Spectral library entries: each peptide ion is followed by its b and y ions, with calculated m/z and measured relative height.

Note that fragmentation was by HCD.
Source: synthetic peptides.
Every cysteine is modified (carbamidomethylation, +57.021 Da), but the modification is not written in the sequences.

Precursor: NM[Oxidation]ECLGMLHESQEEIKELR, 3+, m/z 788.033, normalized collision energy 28
mz:175.12; intensity:0.06; annotation:y1
mz:262.09; intensity:0.56; annotation:b2
mz:288.20; intensity:0.23; annotation:y2
mz:329.72; intensity:0.02; annotation:y5^2+
mz:391.13; intensity:0.18; annotation:b3
mz:394.24; intensity:0.01; annotation:y6^2+
mz:417.25; intensity:0.08; annotation:y3
mz:545.34; intensity:0.10; annotation:y4
mz:551.16; intensity:0.12; annotation:b4
mz:566.30; intensity:0.04; annotation:y9^2+
mz:616.25; intensity:0.01; annotation:b10^2+
mz:630.83; intensity:0.08; annotation:y10^2+
mz:658.42; intensity:0.08; annotation:y5
mz:664.24; intensity:0.05; annotation:b5
mz:699.35; intensity:0.30; annotation:y11^2+
mz:721.26; intensity:0.01; annotation:b6
mz:755.90; intensity:0.23; annotation:y12^2+
mz:821.42; intensity:0.16; annotation:y13^2+
mz:849.93; intensity:1.00; annotation:y14^2+
mz:852.84; intensity:0.02; annotation:b14^2+
mz:906.47; intensity:0.47; annotation:y15^2+
mz:916.51; intensity:0.07; annotation:y7
mz:986.48; intensity:0.65; annotation:y16^2+
mz:1037.95; intensity:0.04; annotation:b17^2+
mz:1044.57; intensity:0.04; annotation:y8
mz:1051.01; intensity:0.95; annotation:y17^2+
mz:1131.60; intensity:0.13; annotation:y9
mz:1260.64; intensity:0.10; annotation:y10
mz:1397.70; intensity:0.05; annotation:y11

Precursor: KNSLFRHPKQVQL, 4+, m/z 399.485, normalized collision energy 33
mz:132.10; intensity:1.00; annotation:y1
mz:295.17; intensity:0.07; annotation:b7^3+
mz:327.52; intensity:0.01; annotation:b8^3+
mz:330.18; intensity:0.05; annotation:b3
mz:356.72; intensity:0.01; annotation:y6^2+
mz:370.22; intensity:0.13; annotation:b9^3+
mz:373.72; intensity:0.07; annotation:b6^2+
mz:412.90; intensity:0.25; annotation:b10^3+
mz:442.25; intensity:0.44; annotation:b7^2+
mz:443.26; intensity:0.08; annotation:b4
mz:445.93; intensity:0.16; annotation:b11^3+
mz:451.60; intensity:0.06; annotation:y11^3+
mz:487.29; intensity:0.01; annotation:y4
mz:490.77; intensity:0.21; annotation:b8^2+
mz:554.82; intensity:0.29; annotation:b9^2+
mz:618.85; intensity:0.15; annotation:b10^2+
mz:668.39; intensity:0.04; annotation:b11^2+
mz:676.89; intensity:0.01; annotation:y11^2+
mz:746.43; intensity:0.04; annotation:b6
mz:883.49; intensity:0.07; annotation:b7
mz:980.54; intensity:0.03; annotation:b8

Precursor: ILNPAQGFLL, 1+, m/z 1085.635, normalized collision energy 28
mz:227.18; intensity:0.04; annotation:b2
mz:245.19; intensity:0.01; annotation:y2
mz:341.22; intensity:0.18; annotation:b3
mz:392.25; intensity:0.01; annotation:y3
mz:438.27; intensity:0.04; annotation:b4
mz:509.31; intensity:0.13; annotation:b5
mz:577.33; intensity:0.19; annotation:y5
mz:637.37; intensity:0.27; annotation:b6
mz:648.37; intensity:0.02; annotation:y6
mz:694.39; intensity:0.17; annotation:b7
mz:745.42; intensity:1.00; annotation:y7
mz:841.46; intensity:0.49; annotation:b8
mz:859.47; intensity:0.16; annotation:y8
mz:954.54; intensity:0.23; annotation:b9
mz:972.55; intensity:0.01; annotation:y9

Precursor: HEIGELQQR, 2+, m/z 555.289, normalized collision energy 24
mz:175.12; intensity:0.05; annotation:y1
mz:267.11; intensity:0.84; annotation:b2
mz:303.18; intensity:0.03; annotation:y2
mz:380.19; intensity:0.18; annotation:b3
mz:431.24; intensity:0.04; annotation:y3
mz:437.21; intensity:0.03; annotation:b4
mz:486.76; intensity:0.02; annotation:y8^2+
mz:544.32; intensity:0.11; annotation:y4
mz:566.26; intensity:0.06; annotation:b5
mz:673.36; intensity:0.04; annotation:y5
mz:679.34; intensity:0.05; annotation:b6
mz:730.38; intensity:0.43; annotation:y6
mz:807.40; intensity:0.05; annotation:b7
mz:843.47; intensity:1.00; annotation:y7
mz:935.46; intensity:0.02; annotation:b8
mz:972.51; intensity:0.41; annotation:y8

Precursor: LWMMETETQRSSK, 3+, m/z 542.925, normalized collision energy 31
mz:147.11; intensity:0.09; annotation:y1
mz:161.09; intensity:0.01; annotation:y3^2+
mz:234.14; intensity:0.02; annotation:y2
mz:300.17; intensity:0.21; annotation:b2
mz:321.18; intensity:0.02; annotation:y3
mz:468.74; intensity:0.09; annotation:y8^2+
mz:477.28; intensity:0.03; annotation:y4
mz:533.26; intensity:0.13; annotation:y9^2+
mz:598.78; intensity:0.35; annotation:y10^2+
mz:605.34; intensity:0.02; annotation:y5
mz:664.30; intensity:1.00; annotation:y11^2+
mz:706.38; intensity:0.12; annotation:y6
mz:757.34; intensity:0.28; annotation:y12^2+
mz:835.43; intensity:0.08; annotation:y7
mz:936.47; intensity:0.14; annotation:y8
mz:1065.52; intensity:0.16; annotation:y9
mz:1196.56; intensity:0.08; annotation:y10

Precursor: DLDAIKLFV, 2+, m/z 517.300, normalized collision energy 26
mz:118.09; intensity:0.21; annotation:y1
mz:229.12; intensity:0.56; annotation:b2
mz:265.15; intensity:0.15; annotation:y2
mz:344.15; intensity:0.36; annotation:b3
mz:378.24; intensity:0.02; annotation:y3
mz:403.24; intensity:0.01; annotation:y7^2+
mz:415.18; intensity:0.23; annotation:b4
mz:458.76; intensity:0.01; annotation:b8^2+
mz:459.79; intensity:0.02; annotation:y8^2+
mz:506.33; intensity:0.32; annotation:y4
mz:528.27; intensity:0.12; annotation:b5
mz:619.42; intensity:0.29; annotation:y5
mz:656.36; intensity:0.04; annotation:b6
mz:690.45; intensity:0.30; annotation:y6
mz:769.45; intensity:0.30; annotation:b7
mz:805.48; intensity:1.00; annotation:y7
mz:916.51; intensity:0.24; annotation:b8

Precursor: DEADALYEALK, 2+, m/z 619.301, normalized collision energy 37
mz:147.11; intensity:0.22; annotation:y1
mz:245.08; intensity:1.00; annotation:b2
mz:260.20; intensity:0.17; annotation:y2
mz:316.11; intensity:0.10; annotation:b3
mz:331.23; intensity:0.24; annotation:y3
mz:431.14; intensity:0.07; annotation:b4
mz:460.28; intensity:0.19; annotation:y4
mz:502.18; intensity:0.04; annotation:b5
mz:623.34; intensity:0.34; annotation:y5
mz:736.42; intensity:0.18; annotation:y6
mz:807.46; intensity:0.18; annotation:y7
mz:922.49; intensity:0.16; annotation:y8
mz:993.53; intensity:0.16; annotation:y9

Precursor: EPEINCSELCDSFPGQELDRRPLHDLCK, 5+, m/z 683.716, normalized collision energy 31
mz:147.11; intensity:0.18; annotation:y1
mz:227.10; intensity:0.10; annotation:b2
mz:307.14; intensity:0.23; annotation:y2
mz:420.23; intensity:0.18; annotation:y3
mz:469.23; intensity:0.06; annotation:b4
mz:535.25; intensity:0.06; annotation:y4
mz:583.27; intensity:0.11; annotation:b5
mz:597.83; intensity:0.32; annotation:y9^2+
mz:611.98; intensity:0.85; annotation:y15^3+
mz:655.34; intensity:0.03; annotation:y10^2+
mz:661.01; intensity:0.21; annotation:y16^3+
mz:690.02; intensity:0.30; annotation:y17^3+
mz:728.36; intensity:0.40; annotation:y18^3+
mz:743.30; intensity:0.10; annotation:b6
mz:781.70; intensity:0.49; annotation:y19^3+
mz:819.40; intensity:0.13; annotation:y20^3+
mz:868.95; intensity:0.13; annotation:y14^2+
mz:882.45; intensity:0.18; annotation:y7
mz:917.47; intensity:1.00; annotation:y15^2+
mz:959.38; intensity:0.23; annotation:b8
mz:991.01; intensity:0.11; annotation:y16^2+
mz:1020.48; intensity:0.03; annotation:y25^3+
mz:1034.52; intensity:0.26; annotation:y17^2+
mz:1072.46; intensity:0.08; annotation:b9
mz:1092.04; intensity:0.16; annotation:y18^2+
mz:1172.05; intensity:0.11; annotation:y19^2+
mz:1194.65; intensity:0.07; annotation:y9

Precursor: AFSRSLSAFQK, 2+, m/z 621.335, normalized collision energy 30
mz:147.11; intensity:0.50; annotation:y1
mz:219.11; intensity:0.07; annotation:b2
mz:275.17; intensity:0.25; annotation:y2
mz:306.14; intensity:0.01; annotation:b3
mz:410.72; intensity:0.06; annotation:b8^2+
mz:422.24; intensity:0.17; annotation:y3
mz:462.25; intensity:0.05; annotation:b4
mz:484.25; intensity:0.05; annotation:b9^2+
mz:493.28; intensity:0.07; annotation:y4
mz:512.28; intensity:0.04; annotation:y9^2+
mz:548.28; intensity:0.02; annotation:b10^2+
mz:549.28; intensity:0.04; annotation:b5
mz:580.31; intensity:0.11; annotation:y5
mz:585.82; intensity:0.02; annotation:y10^2+
mz:662.36; intensity:0.12; annotation:b6
mz:693.39; intensity:0.02; annotation:y6
mz:749.39; intensity:0.16; annotation:b7
mz:780.43; intensity:0.06; annotation:y7
mz:820.43; intensity:0.87; annotation:b8
mz:967.50; intensity:1.00; annotation:b9
mz:1023.56; intensity:0.05; annotation:y9
mz:1095.56; intensity:0.59; annotation:b10

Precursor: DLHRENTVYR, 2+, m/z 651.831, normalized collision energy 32
mz:175.12; intensity:0.06; annotation:y1
mz:338.18; intensity:0.01; annotation:y2
mz:366.18; intensity:0.01; annotation:b3
mz:383.19; intensity:0.01; annotation:b6^2+
mz:433.71; intensity:0.02; annotation:b7^2+
mz:437.25; intensity:0.01; annotation:y3
mz:469.25; intensity:0.01; annotation:y7^2+
mz:483.24; intensity:0.01; annotation:b8^2+
mz:522.28; intensity:0.01; annotation:b4
mz:537.78; intensity:0.02; annotation:y8^2+
mz:564.78; intensity:0.01; annotation:b9^2+
mz:594.32; intensity:0.22; annotation:y9^2+
mz:652.34; intensity:1.00; annotation:y5
mz:765.36; intensity:0.01; annotation:b6
mz:781.38; intensity:0.02; annotation:y6
mz:866.41; intensity:0.01; annotation:b7
mz:937.48; intensity:0.01; annotation:y7
mz:965.48; intensity:0.02; annotation:b8
mz:1128.54; intensity:0.02; annotation:b9

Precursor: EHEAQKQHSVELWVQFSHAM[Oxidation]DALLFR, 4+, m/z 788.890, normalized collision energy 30
mz:175.12; intensity:0.43; annotation:y1
mz:267.11; intensity:1.00; annotation:b2
mz:396.15; intensity:0.38; annotation:b3
mz:538.25; intensity:0.09; annotation:b9^2+
mz:545.28; intensity:0.29; annotation:y9^2+
mz:587.78; intensity:0.06; annotation:b10^2+
mz:588.80; intensity:0.07; annotation:y10^2+
mz:619.39; intensity:0.35; annotation:y5
mz:652.30; intensity:0.12; annotation:b11^2+
mz:662.33; intensity:0.07; annotation:y11^2+
mz:708.85; intensity:0.24; annotation:b12^2+
mz:722.37; intensity:0.09; annotation:y18^3+
mz:723.34; intensity:0.10; annotation:b6
mz:726.36; intensity:0.22; annotation:y12^2+
mz:768.05; intensity:0.20; annotation:y19^3+
mz:775.89; intensity:0.40; annotation:y13^2+
mz:801.89; intensity:0.08; annotation:b13^2+
mz:851.40; intensity:0.38; annotation:b7
mz:851.42; intensity:0.38; annotation:b14^2+
mz:853.44; intensity:0.11; annotation:y21^3+
mz:868.93; intensity:0.33; annotation:y14^2+
mz:881.45; intensity:0.23; annotation:y7
mz:915.45; intensity:0.21; annotation:b15^2+
mz:925.47; intensity:0.27; annotation:y15^2+
mz:952.49; intensity:0.25; annotation:y8
mz:990.00; intensity:0.12; annotation:y16^2+
mz:1039.53; intensity:0.22; annotation:y17^2+
mz:1083.05; intensity:0.26; annotation:y18^2+
mz:1089.55; intensity:0.12; annotation:y9
mz:1176.58; intensity:0.11; annotation:y10